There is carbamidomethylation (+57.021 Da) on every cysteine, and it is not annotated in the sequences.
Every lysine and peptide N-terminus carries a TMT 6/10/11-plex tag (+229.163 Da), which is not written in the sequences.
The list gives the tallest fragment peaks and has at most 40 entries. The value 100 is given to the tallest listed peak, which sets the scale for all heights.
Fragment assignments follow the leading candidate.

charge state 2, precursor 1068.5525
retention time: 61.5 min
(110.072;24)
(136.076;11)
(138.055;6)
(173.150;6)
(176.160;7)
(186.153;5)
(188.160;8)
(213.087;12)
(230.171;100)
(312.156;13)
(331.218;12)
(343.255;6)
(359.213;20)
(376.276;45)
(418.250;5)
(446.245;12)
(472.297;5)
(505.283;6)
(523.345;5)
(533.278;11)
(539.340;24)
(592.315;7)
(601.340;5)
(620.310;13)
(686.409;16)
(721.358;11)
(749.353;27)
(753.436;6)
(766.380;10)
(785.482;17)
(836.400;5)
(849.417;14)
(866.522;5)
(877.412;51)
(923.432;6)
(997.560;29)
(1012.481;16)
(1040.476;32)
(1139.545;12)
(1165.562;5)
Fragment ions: 376.276 y1 +K | 539.340 y2 +Y | 686.409 y3 +F | 785.482 y4 +V | 997.560 y6 +PD | 359.213 b1 +E | 446.245 b2 +S | 533.278 b3 +S | 620.310 b4 +S | 749.353 b5 +E | 877.412 b6 +Q | 1040.476 b7 +Y | 1139.545 b8 +V | 331.218 a1 | 418.250 a2 | 505.283 a3 | 592.315 a4 | 721.358 a5 | 849.417 a6 | 1012.481 a7 | 213.087 int(PD) | 312.156 int(VPD) | 136.076 Y immonium | 230.171 tag ion
Hits:
1. ESSSEQYVPDVFYK	confident
Mods: only the fixed ones
Elemental formula: C92[13C]8H148N18[15N]2O31
Theoretical neutral mass: 2135.0828 Da
Precursor mass error: +3.6 ppm
Matched intensity: 82%
Bonds covered: 12 of 13
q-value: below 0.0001
Taxon: Mus musculus
Measured neutral mass: 2135.090 Da
Residues whose order the peaks leave open: P9-D10

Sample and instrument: Species: Mus musculus. Experimental condition: material: skeletal muscle. The proteins had been digested by trypsin. The instrument was Q Exactive HF.